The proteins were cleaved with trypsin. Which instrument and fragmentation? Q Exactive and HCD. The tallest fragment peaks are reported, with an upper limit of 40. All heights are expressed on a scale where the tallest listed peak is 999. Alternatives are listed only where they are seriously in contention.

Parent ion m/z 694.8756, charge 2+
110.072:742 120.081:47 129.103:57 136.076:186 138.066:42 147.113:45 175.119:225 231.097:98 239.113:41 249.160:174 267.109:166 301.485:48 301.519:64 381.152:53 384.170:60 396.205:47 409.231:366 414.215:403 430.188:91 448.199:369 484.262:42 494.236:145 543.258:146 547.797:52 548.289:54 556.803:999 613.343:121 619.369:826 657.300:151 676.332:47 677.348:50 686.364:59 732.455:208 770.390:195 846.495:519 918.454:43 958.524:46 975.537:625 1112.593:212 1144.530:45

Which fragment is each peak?
110.072	imm H
136.076	imm Y
175.119	y1
239.113	int. HE-CO
249.160	a2
267.109	int. HE
381.152	int. HEN
396.205	b3-H2O
409.231	y3
414.215	b3
494.236	int. LHEN
543.258	b4
547.797	y9-H2O 2+
548.289	y9-NH3 2+
556.803	y9 2+
613.343	y10 2+
619.369	y5
657.300	b5
686.364	prec-NH3 2+
732.455	y6
770.390	b6
846.495	y7
975.537	y8
1112.593	y9

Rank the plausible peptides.
YLHENLPLPHR
Confidence: confident, 99%

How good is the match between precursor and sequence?
theoretical_mz=694.8753; error=+0.4 ppm.